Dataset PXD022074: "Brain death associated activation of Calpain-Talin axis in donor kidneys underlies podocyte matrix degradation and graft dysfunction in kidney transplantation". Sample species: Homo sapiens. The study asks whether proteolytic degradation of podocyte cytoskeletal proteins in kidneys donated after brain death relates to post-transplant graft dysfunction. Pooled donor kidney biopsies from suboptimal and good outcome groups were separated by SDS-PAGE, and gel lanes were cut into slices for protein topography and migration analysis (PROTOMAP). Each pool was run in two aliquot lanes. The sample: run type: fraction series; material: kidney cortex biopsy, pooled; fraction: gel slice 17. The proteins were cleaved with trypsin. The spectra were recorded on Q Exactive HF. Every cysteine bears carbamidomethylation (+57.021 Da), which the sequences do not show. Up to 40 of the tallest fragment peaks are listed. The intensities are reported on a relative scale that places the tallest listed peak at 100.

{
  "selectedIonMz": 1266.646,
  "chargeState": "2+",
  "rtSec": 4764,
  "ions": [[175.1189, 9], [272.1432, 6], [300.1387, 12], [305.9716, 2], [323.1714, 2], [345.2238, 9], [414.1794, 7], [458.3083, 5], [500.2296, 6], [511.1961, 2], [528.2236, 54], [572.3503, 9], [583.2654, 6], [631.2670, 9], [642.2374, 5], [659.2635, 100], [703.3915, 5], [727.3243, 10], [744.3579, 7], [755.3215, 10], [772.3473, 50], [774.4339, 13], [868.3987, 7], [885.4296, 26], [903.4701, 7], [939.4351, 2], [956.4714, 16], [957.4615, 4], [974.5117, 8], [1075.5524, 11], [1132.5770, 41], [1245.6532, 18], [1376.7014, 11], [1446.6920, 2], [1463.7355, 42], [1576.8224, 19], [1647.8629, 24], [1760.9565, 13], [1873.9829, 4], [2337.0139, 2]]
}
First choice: [+26.0157]-ICNNMLLAISMIGTAEAMNLGIR - 85%
Mods: an acetaldehyde adduct on the N-terminus; Share of listed intensity explained: 92%; Cleavages seen: 20 of 22; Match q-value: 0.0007; Source protein: 3-hydroxyisobutyrate dehydrogenase, mitochondrial (HIBADH, P31937); Position in protein: 210-232; Order not shown by the fragments: I1-C2, G21-I22
Annotated peaks: 175.1189 -> y1 | 272.1432 -> a2 | 300.1387 -> b2 | 345.2238 -> y3 | 414.1794 -> b3 | 458.3083 -> y4 | 500.2296 -> a4 | 511.1961 -> b4-NH3 | 528.2236 -> b4 | 572.3503 -> y5 | 631.2670 -> a5 | 642.2374 -> b5-NH3 | 659.2635 -> b5 | 703.3915 -> y6 | 744.3579 -> a6 | 755.3215 -> b6-NH3 | 772.3473 -> b6 | 774.4339 -> y7 | 868.3987 -> b7-NH3 | 885.4296 -> b7 | 903.4701 -> y8 | 939.4351 -> b8-NH3 | 956.4714 -> b8 | 974.5117 -> y9 | 1075.5524 -> y10 | 1132.5770 -> y11 | 1245.6532 -> y12 | 1376.7014 -> y13 | 1463.7355 -> y14 | 1576.8224 -> y15 | 1647.8629 -> y16